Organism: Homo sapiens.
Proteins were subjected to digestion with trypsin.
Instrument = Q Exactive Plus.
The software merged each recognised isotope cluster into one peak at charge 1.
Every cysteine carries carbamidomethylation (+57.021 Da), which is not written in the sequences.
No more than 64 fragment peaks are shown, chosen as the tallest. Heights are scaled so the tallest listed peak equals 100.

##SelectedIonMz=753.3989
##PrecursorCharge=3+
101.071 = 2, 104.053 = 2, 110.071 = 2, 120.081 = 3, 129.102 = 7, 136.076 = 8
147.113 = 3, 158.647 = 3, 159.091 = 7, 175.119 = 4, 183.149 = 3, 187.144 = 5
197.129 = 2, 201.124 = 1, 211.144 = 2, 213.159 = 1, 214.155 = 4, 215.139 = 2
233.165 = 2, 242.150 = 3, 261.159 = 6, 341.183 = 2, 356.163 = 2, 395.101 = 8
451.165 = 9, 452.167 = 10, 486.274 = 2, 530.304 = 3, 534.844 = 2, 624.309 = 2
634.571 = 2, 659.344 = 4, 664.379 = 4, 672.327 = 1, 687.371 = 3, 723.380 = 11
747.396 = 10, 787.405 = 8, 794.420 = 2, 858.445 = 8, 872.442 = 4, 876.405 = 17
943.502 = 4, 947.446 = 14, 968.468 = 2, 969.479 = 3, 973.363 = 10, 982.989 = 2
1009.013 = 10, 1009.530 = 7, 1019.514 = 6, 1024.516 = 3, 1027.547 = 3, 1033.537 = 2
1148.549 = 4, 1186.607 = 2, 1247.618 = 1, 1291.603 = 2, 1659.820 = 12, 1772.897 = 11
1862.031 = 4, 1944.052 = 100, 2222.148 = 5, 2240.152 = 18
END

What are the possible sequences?
QLMLLSEEKQSLAQENAGLR (confident)

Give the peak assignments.
ion	m/z
a1+	101.071
imm(M)	104.053
y1+	175.119
a2+	214.155
b2+	242.150
b3-NH3+	356.163
b4+	486.274
y5+	530.304
y6+	659.344
prec-H2O+++	747.396
y7+	787.405
y8+	858.445
y17++	943.502
y18++	1009.013
b19-H2O++	1033.537
y11+	1186.607
y15+	1659.820
y16+	1772.897

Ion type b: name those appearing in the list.
b2 and b4.

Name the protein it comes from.
Protein Hook homolog 2 (HOOK2, Q96ED9), residues 200 to 219.

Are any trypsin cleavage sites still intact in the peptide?
1 missed: after K9.

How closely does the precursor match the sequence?
That is an error of +0.5 ppm, since the calculated m/z is 753.3985.